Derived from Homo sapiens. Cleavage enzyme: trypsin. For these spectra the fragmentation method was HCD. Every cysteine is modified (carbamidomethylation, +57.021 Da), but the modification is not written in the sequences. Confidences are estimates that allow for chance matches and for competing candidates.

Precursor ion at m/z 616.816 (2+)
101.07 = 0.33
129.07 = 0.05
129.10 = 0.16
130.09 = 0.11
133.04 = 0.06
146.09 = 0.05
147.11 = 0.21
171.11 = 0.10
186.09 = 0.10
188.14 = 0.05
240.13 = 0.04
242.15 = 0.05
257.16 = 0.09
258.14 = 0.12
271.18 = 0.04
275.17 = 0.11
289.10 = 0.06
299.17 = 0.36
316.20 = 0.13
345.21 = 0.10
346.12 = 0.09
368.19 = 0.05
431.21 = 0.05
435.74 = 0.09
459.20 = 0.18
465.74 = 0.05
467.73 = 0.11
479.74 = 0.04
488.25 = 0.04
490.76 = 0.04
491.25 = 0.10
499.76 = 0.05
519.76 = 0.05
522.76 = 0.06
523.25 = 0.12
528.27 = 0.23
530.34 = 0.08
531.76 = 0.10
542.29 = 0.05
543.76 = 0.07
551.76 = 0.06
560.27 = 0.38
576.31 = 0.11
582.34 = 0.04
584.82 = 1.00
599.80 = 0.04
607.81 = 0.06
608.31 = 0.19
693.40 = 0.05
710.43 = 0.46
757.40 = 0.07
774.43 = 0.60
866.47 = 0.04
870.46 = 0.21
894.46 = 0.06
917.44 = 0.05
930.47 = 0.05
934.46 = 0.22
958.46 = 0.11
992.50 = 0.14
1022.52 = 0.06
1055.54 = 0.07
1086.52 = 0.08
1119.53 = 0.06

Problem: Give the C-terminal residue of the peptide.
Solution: Lysine, symbol K.

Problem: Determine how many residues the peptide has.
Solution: Its length is 10 residues.

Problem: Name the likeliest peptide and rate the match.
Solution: IGQCPM[Oxidation]RVQK, probability 0.99

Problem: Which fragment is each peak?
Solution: immonium Q 101.07, y1-H2O 129.10, y1-NH3 130.09, immonium C(cam) 133.04, y1 147.11, b2 171.11, GQ internal 186.09, y2-H2O 257.16, y2-NH3 258.14, a3 271.18, y2 275.17, QC internal 289.10, b3 299.17, GQC internal 346.12, a4 431.21, y7-CH4SO^2+ 435.74, b4 459.20, y7^2+ 467.73, b8^2+ 479.74, y8-CH4SO^2+ 499.76, y8-NH3^2+ 523.25, y9-CH4SO^2+ 528.27, y4 530.34, y8^2+ 531.76, b9^2+ 543.76, y9-NH3^2+ 551.76, y9^2+ 560.27, precursor-CH4SO^2+ 584.82, precursor-H2O^2+ 607.81, precursor-NH3^2+ 608.31, y6-CH4SO 710.43, y6-NH3 757.40, y6 774.43, y7-CH4SO 870.46, b8-CH4SO 894.46, y7-NH3 917.44, a8 930.47, y7 934.46, b8 958.46, b9-CH4SO 1022.52, y9-CH4SO 1055.54, b9 1086.52, y9 1119.53

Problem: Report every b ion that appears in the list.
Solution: b2, b3, b4, b8 and b9.

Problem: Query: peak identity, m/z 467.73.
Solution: The m/z 467.73 peak is y7^2+, meaning the last 7 residues (CPMRVQK), charge 2+.